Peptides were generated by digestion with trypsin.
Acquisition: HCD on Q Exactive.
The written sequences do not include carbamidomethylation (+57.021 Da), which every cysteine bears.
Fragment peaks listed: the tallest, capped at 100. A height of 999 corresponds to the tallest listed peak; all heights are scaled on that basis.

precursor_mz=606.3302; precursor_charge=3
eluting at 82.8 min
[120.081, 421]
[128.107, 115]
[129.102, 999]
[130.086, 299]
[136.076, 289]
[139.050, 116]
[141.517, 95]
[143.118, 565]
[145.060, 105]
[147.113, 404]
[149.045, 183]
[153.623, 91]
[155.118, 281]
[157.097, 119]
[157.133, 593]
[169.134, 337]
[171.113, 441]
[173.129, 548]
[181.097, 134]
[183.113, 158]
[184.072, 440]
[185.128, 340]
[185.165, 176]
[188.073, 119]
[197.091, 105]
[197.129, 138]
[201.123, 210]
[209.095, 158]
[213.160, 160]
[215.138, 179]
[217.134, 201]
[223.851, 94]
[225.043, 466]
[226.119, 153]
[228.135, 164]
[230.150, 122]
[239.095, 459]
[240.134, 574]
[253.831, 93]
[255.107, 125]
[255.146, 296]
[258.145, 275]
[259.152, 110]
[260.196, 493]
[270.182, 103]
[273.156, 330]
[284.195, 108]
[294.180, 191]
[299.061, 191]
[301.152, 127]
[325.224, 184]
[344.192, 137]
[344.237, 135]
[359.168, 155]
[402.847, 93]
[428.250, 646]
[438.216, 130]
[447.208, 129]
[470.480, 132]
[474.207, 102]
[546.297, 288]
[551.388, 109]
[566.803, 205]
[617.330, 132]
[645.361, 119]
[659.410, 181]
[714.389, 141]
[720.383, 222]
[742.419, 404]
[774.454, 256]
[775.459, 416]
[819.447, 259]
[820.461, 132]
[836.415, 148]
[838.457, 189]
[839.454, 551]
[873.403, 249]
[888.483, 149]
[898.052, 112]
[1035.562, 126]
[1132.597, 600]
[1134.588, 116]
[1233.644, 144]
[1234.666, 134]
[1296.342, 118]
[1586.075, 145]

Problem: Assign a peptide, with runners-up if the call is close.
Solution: GSGVAIVTPFNDKGVDLK - firm

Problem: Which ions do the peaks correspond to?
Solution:
129.102 y(1)-H2O
1132.597 y(10)
260.196 y(2)
184.072 b(3)-H2O
120.081 Imm-F
147.113 y(1)
273.156 a(4)
130.086 y(1)-NH3
566.803 y(10)^2
659.410 y(6)
888.483 y(8)
1233.644 y(11)
714.389 y(13)-H2O^2
617.330 y(11)^2
301.152 b(4)
1035.562 y(9)
145.060 b(2)

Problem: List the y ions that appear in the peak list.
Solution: y1, y2, y6, y8, y9, y10 and y11.

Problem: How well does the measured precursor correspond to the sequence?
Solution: Computed m/z 606.3316, giving -2.4 ppm error.

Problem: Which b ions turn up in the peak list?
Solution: b2 and b4.